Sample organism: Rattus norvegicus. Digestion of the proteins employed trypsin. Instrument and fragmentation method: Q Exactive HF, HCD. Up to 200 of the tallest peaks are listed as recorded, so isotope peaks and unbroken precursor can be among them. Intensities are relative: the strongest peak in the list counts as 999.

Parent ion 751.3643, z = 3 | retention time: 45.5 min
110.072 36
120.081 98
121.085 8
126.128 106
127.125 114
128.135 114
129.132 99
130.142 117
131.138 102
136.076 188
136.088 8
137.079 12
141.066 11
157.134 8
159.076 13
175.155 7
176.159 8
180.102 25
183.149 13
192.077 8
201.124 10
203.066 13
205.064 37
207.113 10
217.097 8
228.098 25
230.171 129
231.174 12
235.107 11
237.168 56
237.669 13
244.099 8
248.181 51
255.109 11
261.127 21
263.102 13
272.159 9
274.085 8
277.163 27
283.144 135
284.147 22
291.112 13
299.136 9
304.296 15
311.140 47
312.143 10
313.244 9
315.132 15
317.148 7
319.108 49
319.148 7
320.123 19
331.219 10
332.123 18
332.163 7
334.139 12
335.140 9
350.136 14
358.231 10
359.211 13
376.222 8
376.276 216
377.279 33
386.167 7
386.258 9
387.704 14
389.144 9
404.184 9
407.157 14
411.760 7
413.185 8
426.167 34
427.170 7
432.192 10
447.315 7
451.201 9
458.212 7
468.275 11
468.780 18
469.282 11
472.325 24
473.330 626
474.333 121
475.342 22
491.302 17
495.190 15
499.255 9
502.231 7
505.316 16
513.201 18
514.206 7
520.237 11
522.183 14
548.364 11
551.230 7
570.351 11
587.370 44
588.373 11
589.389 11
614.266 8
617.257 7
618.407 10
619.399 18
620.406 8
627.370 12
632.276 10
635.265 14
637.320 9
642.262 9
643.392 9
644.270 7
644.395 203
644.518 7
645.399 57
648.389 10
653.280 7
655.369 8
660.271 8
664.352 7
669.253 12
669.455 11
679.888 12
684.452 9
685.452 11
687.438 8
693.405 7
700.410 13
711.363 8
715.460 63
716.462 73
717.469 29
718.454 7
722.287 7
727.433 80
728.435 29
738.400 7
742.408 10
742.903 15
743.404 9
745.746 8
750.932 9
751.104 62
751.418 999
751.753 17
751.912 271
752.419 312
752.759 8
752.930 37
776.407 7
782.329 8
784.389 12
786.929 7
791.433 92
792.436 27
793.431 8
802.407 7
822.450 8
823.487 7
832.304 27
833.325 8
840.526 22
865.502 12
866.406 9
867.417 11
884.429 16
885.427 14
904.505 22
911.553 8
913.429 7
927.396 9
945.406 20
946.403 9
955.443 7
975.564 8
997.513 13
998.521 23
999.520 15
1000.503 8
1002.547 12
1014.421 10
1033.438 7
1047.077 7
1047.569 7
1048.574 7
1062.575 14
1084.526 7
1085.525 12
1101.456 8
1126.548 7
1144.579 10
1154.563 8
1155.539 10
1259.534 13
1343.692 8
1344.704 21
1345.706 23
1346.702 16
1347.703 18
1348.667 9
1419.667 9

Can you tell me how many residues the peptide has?
Residue count: 19.

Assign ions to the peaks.
376.276 y1; 473.330 y2; 237.168 y2^2+; 587.370 y3; 644.395 y4; 791.433 y5; 904.505 y6; 975.564 y7; 1062.575 y8; 311.140 b2; 426.167 b3; 513.201 b4; 660.271 b5; 832.304 b7; 945.406 b8; 570.351 y3-NH3; 627.370 y4-NH3; 727.433 y5-CH4SO; 387.704 y5-NH3^2+; 911.553 y7-CH4SO; 495.190 b4-H2O; 642.262 b5-H2O; 927.396 b8-H2O; 1014.421 b9-H2O; 1101.456 b10-H2O; 1259.534 b12-H2O; 283.144 a2; 632.276 a5; 1126.548 p^2+; 141.066 internal SA-H2O; 159.076 internal SA; 201.124 internal LS; 203.066 internal DS; 205.064 internal M(ox)G; 207.113 internal SF-CO; 217.097 internal SF-H2O; 235.107 internal SF; 261.127 internal IM(ox); 263.102 internal FD; 272.159 internal SAI; 317.148 internal SASA; 319.108 internal M(ox)GN; 320.123 internal FGD; 332.123 internal FDS-H2O; 332.163 internal AIM(ox); 350.136 internal FDS; 407.157 internal DSFG; 432.192 internal IM(ox)GN; 120.081 imm. F; 136.076 imm. Y; 230.171 whole tag; 126.128 reporter ion; 127.125 reporter ion; 128.135 reporter ion; 129.132 reporter ion; 130.142 reporter ion; 131.138 reporter ion; 121.085 imm. F isotope; 137.079 imm. Y isotope; 231.174 whole tag isotope; 237.669 y2^2+ isotope; 284.147 a2 isotope; 312.143 b2 isotope; 377.279 y1 isotope; 427.170 b3 isotope; 474.333 y2 isotope; 514.206 b4 isotope; 588.373 y3 isotope; 645.399 y4 isotope; 728.435 y5-CH4SO isotope; 792.436 y5 isotope; 946.403 b8 isotope

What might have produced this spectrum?
YFDSFGDLSSASAIM(ox)GNPK(tmt)
Estimated probability: 99%
Other possibilities: n/a

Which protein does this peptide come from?
Hemoglobin subunit beta-1 (Hbb, P02091), residues 42 to 60 (other genes whose proteins hold it: 1).